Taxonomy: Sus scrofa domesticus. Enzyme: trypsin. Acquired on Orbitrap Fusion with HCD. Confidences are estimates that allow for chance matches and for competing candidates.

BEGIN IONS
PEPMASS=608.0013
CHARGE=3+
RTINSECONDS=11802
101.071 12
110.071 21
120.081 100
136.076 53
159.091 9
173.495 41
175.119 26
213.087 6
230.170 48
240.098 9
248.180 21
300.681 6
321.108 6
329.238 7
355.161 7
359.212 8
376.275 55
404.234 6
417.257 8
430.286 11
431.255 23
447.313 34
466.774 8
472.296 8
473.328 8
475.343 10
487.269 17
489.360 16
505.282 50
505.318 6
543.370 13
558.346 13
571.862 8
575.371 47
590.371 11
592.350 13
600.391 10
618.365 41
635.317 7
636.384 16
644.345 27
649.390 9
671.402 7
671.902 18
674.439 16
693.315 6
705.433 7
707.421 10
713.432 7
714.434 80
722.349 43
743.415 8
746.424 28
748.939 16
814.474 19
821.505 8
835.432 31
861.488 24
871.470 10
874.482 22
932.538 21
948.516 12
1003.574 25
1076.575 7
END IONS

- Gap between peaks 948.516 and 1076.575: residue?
  A difference of 128.059 is observed; it matches glutamine (Q), residue mass 128.059.

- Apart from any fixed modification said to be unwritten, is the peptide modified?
  Yes (a TMT 6/10/11-plex tag on the N-terminus).

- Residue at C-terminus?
  Arginine (R).

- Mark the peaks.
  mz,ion
175.119,y1
635.317,y5
722.349,y6
835.432,y7
948.516,y8
1076.575,y9
404.234,b2
505.282,b3
618.365,b4
746.424,b5
874.482,b6
487.269,b3-H2O
590.371,a4
101.071,immonium Q
230.170,intact tag

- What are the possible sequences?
  [+229.1629]-SSTLQQLISETMVR
Estimated confidence: 99%

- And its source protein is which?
  Ryanodine receptor 2 (A0A4X1UPM2), residues 2056 to 2069; number of other genes with the same peptide: 13.

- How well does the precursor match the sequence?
  Calculated m/z: 608.0029; error: -2.6 ppm.